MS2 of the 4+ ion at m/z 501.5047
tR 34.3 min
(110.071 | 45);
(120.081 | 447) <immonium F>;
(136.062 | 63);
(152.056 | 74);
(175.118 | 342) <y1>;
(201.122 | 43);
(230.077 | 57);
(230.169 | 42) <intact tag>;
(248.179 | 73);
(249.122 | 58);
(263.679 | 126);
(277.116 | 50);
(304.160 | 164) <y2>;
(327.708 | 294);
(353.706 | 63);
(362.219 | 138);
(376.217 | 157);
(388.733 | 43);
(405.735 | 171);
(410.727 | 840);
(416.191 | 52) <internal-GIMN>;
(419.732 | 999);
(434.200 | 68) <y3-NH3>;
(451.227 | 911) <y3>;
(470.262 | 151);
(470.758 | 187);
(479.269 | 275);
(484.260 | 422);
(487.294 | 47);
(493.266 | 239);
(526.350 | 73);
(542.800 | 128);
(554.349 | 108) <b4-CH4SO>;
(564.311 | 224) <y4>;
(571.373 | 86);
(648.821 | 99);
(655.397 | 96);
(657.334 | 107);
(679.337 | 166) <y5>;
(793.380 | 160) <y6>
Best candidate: [+229.1629]-AM[+15.9949]GIMNSFLNDIFER, probability 0.60; [+229.1629]-AMGIM[+15.9949]NSFLNDIFER, probability 0.30
The doubt is over which residue is modified.

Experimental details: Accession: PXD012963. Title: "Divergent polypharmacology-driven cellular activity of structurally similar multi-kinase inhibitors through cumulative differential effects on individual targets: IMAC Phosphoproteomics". The sample under study is from Homo sapiens. The study compares two structurally related multi-kinase inhibitors, foretinib and cabozantinib, in lung cancer cells to explain their different anticancer activity. This dataset holds IMAC phosphoproteomics of H1155 cells treated with either drug or DMSO in duplicate, with all six samples combined in one TMT 6-plex pool and split into fractions. Sample conditions: strain: NCI-H1155; material: cells; health: lung cancer cell line; dose: 1 µM; time: 3 h; extract: IMAC phosphopeptide enrichment; tmt channels: DMSO vehicle, foretinib, cabozantinib (duplicates each). The peptides come from proteins digested with trypsin. Spectrometer: Q Exactive.